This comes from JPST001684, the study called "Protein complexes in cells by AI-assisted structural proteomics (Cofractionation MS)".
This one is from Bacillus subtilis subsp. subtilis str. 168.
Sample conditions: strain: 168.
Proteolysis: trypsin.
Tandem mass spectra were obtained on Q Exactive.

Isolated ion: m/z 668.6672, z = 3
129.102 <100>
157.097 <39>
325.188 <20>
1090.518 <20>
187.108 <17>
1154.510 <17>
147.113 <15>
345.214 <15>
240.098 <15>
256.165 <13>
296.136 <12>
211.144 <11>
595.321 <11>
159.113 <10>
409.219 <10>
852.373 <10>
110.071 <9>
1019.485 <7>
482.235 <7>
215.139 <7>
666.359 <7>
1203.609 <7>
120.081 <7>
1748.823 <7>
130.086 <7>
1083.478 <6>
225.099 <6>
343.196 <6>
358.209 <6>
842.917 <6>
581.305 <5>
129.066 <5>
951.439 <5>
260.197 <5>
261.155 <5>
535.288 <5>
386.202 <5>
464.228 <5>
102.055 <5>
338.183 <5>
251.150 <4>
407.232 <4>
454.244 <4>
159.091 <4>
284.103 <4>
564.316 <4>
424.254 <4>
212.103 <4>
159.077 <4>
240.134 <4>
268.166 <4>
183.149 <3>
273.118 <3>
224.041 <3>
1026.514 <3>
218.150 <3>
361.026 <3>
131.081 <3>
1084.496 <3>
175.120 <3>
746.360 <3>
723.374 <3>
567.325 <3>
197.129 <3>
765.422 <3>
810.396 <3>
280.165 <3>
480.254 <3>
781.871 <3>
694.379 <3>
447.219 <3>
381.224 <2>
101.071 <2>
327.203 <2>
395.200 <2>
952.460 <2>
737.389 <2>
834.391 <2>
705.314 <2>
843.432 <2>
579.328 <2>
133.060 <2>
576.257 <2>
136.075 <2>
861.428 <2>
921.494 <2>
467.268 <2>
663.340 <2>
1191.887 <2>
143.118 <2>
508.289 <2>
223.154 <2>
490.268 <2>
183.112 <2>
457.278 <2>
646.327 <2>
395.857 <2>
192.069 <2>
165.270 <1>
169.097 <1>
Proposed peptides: {"GVVSVASHIAGTDM[Oxidation]QQM[Oxidation]IK": 0.99}
PTMs: oxidation on M14 and oxidation on M17 | Formula: C83H142N24O29S2 | Monoisotopic mass: 2002.9816 Da | Precursor mass error: -0.9 ppm | Cleavages seen: 14 of 18 | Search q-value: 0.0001 | Protein: 4-hydroxy-tetrahydrodipicolinate synthase (dapA, Q04796) | Precursor neutral mass: 2002.980 Da
Peak annotations: 101.071 -> imm(Q), 110.071 -> imm(H), 129.066 -> int AG, 129.102 -> a2, 130.086 -> y1-NH3, 131.081 -> int AS-CO, 147.113 -> y1, 157.097 -> b2, 159.077 -> int AS, 159.113 -> int VS-CO, 169.097 -> int VS-H2O, 187.108 -> int VS, 223.154 -> int HI-CO, 225.099 -> int SH, 251.150 -> int HI, 256.165 -> b3, 260.197 -> y2, 296.136 -> int ASH, 325.188 -> b4-H2O, 338.183 -> int SHI, 343.196 -> b4, 395.200 -> int VASH, 407.232 -> y3, 409.219 -> int ASHI, 424.254 -> b5-H2O, 535.288 -> y4, 646.327 -> y5-NH3, 663.340 -> y5, 737.389 -> b8, 746.360 -> y13^2, 781.871 -> y14^2, 810.396 -> y6, 1019.485 -> y9-CH4SO, 1083.478 -> y9, 1090.518 -> y10-CH4SO, 1154.510 -> y10, 1748.823 -> y16